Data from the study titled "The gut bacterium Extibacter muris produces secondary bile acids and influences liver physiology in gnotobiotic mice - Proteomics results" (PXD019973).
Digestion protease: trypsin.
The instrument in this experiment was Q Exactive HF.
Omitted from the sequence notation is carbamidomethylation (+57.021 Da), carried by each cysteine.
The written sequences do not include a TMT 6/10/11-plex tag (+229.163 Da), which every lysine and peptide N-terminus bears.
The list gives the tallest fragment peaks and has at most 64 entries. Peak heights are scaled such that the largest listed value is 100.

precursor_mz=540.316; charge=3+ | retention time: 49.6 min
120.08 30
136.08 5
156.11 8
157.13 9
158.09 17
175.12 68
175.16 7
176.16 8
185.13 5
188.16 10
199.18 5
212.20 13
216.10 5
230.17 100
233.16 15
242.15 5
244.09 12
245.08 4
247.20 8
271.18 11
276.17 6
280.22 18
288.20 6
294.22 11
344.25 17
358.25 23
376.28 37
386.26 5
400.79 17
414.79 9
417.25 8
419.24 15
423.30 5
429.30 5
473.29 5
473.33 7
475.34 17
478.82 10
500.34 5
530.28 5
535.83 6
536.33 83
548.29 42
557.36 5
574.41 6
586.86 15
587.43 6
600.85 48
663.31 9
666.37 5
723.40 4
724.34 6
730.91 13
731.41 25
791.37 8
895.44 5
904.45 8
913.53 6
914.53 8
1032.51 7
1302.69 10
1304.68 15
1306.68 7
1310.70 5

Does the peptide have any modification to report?
No, none.

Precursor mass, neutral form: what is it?
1617.926 Da, calculated as (m/z − 1.00728) × 3.

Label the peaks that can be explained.
y(1) (175.12); y(2) (288.20); y(3) (419.24); y(4) (548.29); y(5) (663.31); y(6) (791.37); y(7) (904.45); y(8) (1032.51); b(1) (587.43); b(1)++ (294.22); b(2)++ (358.25); b(3)++ (414.79); b(4)++ (478.82); b(5)++ (536.33); b(6)++ (600.85); b(7)++ (666.37); y(1)-NH3 (158.09); y(2)-NH3 (271.18); y(4)-H2O (530.28); int. QD-CO (216.10); int. QL (242.15); int. QD (244.09); int. DE (245.08); intact tag (230.17)

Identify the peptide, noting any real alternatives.
KQLQDEMLR - 0.99

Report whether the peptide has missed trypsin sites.
1 altogether: after K1.

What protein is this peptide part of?
Prelamin-A/C (Lmna, P48678), residues 181 to 189.